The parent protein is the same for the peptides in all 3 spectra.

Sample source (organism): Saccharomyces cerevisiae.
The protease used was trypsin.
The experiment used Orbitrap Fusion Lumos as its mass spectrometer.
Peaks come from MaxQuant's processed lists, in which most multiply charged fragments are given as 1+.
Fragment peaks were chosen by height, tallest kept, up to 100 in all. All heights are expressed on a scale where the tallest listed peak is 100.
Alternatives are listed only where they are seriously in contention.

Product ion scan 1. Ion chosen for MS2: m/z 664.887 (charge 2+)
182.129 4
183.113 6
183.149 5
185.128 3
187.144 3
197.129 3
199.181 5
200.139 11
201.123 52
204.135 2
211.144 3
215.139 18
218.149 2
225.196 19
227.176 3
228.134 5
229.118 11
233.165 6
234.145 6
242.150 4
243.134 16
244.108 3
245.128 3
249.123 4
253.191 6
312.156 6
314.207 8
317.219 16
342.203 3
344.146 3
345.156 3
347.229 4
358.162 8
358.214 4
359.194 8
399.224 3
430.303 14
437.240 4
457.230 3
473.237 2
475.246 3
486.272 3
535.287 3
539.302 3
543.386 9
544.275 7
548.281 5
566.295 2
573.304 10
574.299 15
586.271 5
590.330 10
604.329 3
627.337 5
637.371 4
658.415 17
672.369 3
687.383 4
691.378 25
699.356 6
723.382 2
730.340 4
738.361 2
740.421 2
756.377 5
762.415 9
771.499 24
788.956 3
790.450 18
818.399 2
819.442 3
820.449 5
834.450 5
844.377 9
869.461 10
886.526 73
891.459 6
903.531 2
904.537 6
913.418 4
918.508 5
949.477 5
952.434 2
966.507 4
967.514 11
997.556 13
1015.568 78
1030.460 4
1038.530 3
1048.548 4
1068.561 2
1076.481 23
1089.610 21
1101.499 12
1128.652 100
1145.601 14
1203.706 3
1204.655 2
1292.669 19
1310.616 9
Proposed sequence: SILEDLDLLGIK
Certainty: almost certain
Fragment annotation: 183.113 [b2-H2O], 199.181 [int(IL-CO)], 201.123 [b2], 215.139 [int(LE-CO)], 227.176 [int(IL)], 229.118 [int(DL)], 243.134 [int(LE)], 314.207 [b3], 317.219 [y3], 342.203 [int(LDL)], 344.146 [int(DLD)], 358.162 [int(LED)], 399.224 [int(DLLG)], 430.303 [y4], 457.230 [int(DLDL)], 543.386 [y5], 658.415 [y6], 771.499 [y7], 886.526 [y8], 997.556 [y9-H2O], 1015.568 [y9], 1128.652 [y10]

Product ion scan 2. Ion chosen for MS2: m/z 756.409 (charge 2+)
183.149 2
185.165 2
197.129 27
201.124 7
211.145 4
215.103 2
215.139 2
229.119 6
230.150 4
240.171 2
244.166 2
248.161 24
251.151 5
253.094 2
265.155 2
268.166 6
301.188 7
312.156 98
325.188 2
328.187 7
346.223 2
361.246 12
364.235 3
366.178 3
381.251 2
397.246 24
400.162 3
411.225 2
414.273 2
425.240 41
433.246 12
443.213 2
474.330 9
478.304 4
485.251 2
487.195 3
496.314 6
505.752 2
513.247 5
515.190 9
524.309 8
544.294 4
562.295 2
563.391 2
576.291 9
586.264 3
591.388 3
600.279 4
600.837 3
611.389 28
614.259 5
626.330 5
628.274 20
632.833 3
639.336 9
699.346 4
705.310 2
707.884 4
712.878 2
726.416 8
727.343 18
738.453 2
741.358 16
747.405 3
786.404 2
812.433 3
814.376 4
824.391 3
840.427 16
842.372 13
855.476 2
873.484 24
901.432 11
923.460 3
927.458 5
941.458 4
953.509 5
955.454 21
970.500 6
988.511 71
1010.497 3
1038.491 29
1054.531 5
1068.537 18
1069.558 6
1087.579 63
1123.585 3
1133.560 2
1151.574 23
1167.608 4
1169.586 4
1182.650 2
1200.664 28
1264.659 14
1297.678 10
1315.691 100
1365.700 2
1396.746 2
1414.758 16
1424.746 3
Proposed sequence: PVDLVDFDHLITK
Certainty: almost certain
Fragment annotation: 197.129 [b2], 201.124 [int(DL-CO)], 215.103 [int(VD)], 215.139 [int(IT)], 229.119 [int(DL)], 230.150 [y2-H2O], 248.161 [y2], 251.151 [int(HL)], 253.094 [int(DH)], 312.156 [b3], 328.187 [int(VDL)], 361.246 [y3], 364.235 [int(HLI)], 366.178 [int(DHL)], 397.246 [a4], 400.162 [int(FDH)], 425.240 [b4], 443.213 [int(DLVD)], 474.330 [y4], 496.314 [a5], 513.247 [int(FDHL)], 515.190 [int(DFDH)], 524.309 [b5], 544.294 [y9++], 576.291 [b10++], 600.837 [y10++], 611.389 [y5], 632.833 [b11++], 639.336 [b6], 707.884 [y12++], 726.416 [y6], 747.405 [p-H2O++], 786.404 [b7], 855.476 [y7-H2O], 873.484 [y7], 901.432 [b8], 970.500 [y8-H2O], 988.511 [y8], 1010.497 [a9], 1038.491 [b9], 1087.579 [y9], 1123.585 [a10], 1133.560 [b10-H2O], 1151.574 [b10], 1182.650 [y10-H2O], 1200.664 [y10], 1264.659 [b11], 1297.678 [y11-H2O], 1315.691 [y11], 1365.700 [b12], 1396.746 [y12-H2O], 1414.758 [y12]

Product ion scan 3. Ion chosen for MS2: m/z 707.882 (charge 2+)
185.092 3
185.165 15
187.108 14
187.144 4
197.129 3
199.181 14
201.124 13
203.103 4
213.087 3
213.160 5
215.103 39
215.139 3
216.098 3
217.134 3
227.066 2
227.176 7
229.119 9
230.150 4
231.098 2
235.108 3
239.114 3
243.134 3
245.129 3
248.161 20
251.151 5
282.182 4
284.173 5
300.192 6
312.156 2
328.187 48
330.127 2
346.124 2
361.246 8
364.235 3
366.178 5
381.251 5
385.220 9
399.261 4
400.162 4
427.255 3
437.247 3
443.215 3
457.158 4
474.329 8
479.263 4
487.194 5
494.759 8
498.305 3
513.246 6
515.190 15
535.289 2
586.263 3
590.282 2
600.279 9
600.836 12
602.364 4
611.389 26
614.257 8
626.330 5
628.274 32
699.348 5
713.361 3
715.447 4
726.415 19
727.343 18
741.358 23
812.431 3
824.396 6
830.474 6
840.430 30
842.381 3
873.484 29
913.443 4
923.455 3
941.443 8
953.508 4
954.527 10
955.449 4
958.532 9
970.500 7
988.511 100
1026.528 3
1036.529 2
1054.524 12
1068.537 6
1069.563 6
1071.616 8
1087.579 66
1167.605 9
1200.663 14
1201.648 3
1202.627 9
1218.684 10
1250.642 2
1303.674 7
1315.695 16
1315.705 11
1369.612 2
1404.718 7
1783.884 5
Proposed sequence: VDLVDFDHLITK
Certainty: almost certain
Fragment annotation: 185.165 [int(LV-CO)], 187.108 [a2], 187.144 [int(IT-CO)], 197.129 [int(IT-H2O)], 199.181 [int(LI-CO)], 201.124 [int(DL-CO)], 213.160 [int(LV)], 215.103 [b2], 215.139 [int(IT)], 227.176 [int(LI)], 229.119 [int(DL)], 230.150 [y2-H2O], 248.161 [y2], 251.151 [int(HL)], 300.192 [a3], 328.187 [b3], 361.246 [y3], 364.235 [int(HLI)], 366.178 [int(DHL)], 399.261 [a4], 400.162 [int(FDH)], 427.255 [b4], 437.247 [y7++], 443.215 [int(DLVD)], 474.329 [y4], 479.263 [int(DHLI)], 494.759 [y8++], 513.246 [int(FDHL)], 515.190 [int(DFDH)], 535.289 [y9-H2O++], 600.836 [y10++], 611.389 [y5], 726.415 [y6], 873.484 [y7], 913.443 [a8], 941.443 [b8], 970.500 [y8-H2O], 988.511 [y8], 1026.528 [a9], 1054.524 [b9], 1069.563 [y9-H2O], 1087.579 [y9], 1167.605 [b10], 1200.663 [y10], 1250.642 [b11-H2O], 1315.695 [y11]

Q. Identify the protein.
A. Glutamate--tRNA ligase, cytoplasmic (GUS1, P46655).

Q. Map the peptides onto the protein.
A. SILEDLDLLGIK (255-266), PVDLVDFDHLITK (620-632), VDLVDFDHLITK (621-632).

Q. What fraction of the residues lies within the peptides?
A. Sequence coverage is 4% (25 of 708 residues).